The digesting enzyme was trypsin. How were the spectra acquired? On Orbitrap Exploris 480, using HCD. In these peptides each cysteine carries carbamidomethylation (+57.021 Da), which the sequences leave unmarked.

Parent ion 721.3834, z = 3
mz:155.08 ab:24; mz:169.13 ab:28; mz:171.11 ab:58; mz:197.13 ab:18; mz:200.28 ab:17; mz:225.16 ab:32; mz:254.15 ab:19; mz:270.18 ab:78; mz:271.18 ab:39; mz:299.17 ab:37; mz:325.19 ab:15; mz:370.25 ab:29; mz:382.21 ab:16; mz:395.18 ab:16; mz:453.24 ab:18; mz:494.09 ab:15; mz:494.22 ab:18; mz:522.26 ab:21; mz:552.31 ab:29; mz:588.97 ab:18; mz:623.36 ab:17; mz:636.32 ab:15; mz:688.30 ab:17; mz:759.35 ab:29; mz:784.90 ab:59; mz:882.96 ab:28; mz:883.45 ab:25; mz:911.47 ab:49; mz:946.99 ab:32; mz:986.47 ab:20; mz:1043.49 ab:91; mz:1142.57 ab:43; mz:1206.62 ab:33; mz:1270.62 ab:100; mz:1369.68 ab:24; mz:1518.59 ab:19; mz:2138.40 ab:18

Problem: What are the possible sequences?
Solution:
* GLVAGPVGAAVGAVGGGIAGHEM(ox)AK | very high, 98%

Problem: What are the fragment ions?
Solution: [(494.22, "y4"), (688.30, "y6 +GH"), (759.35, "y7 +A"), (986.47, "y10 +GGI"), (1043.49, "y11 +G"), (522.26, "y11 2+"), (1142.57, "y12 +V"), (1270.62, "y14 +GA"), (1369.68, "y15 +V"), (784.90, "y18 2+ +GAA"), (882.96, "y20 2+ +PV"), (911.47, "y21 2+ +G"), (946.99, "y22 2+ +A"), (171.11, "b2 +GL"), (270.18, "b3 +V"), (1206.62, "y14-CH4SO"), (155.08, "internal-GP"), (169.13, "internal-PV-CO"), (197.13, "internal-PV"), (254.15, "internal-GPV"), (299.17, "internal-VGAA"), (325.19, "internal-VAGP")]

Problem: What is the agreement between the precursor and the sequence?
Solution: The calculated m/z is 721.3844, so the error is -1.4 ppm.